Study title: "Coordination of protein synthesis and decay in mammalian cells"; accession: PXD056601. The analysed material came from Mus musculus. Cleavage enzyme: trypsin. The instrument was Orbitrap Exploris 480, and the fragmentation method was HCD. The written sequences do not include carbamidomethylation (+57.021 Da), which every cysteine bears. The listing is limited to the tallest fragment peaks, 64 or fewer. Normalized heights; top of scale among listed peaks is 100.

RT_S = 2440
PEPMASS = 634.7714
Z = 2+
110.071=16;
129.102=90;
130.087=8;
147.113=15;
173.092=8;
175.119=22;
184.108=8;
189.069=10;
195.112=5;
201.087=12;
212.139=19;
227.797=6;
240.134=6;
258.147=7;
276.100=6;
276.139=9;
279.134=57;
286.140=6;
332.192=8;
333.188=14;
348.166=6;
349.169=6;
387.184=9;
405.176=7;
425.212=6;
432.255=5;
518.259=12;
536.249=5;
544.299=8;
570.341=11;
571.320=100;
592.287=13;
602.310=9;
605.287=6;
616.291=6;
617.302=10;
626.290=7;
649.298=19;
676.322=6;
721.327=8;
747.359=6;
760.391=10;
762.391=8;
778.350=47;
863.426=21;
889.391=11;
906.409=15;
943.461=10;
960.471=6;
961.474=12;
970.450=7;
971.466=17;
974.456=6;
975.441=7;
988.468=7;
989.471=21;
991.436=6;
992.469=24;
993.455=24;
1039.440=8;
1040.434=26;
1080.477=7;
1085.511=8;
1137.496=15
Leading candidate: MGSSQGECVGTR (0.99)
Formula: C47H81N17O20S2; Mass error: -0.2 ppm; Bonds covered: 10 of 11; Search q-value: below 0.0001; Source protein: Sp140 nuclear body protein (Sp140, Q6NSQ5); Protein positions: 196-207; Measured neutral mass: 1267.528 Da; Stretches of unproven order: G10-T11
Fragment assignments: y7 778.350, y1 175.119, y11 1137.496, y8 906.409, y3 333.188, y5 592.287, y8-NH3 889.391, b2 189.069, y6 721.327, int(VGT) 258.147, y10 1080.477, y9-H2O 975.441, b3 276.100, int(VGT-H2O) 240.134, y4 432.255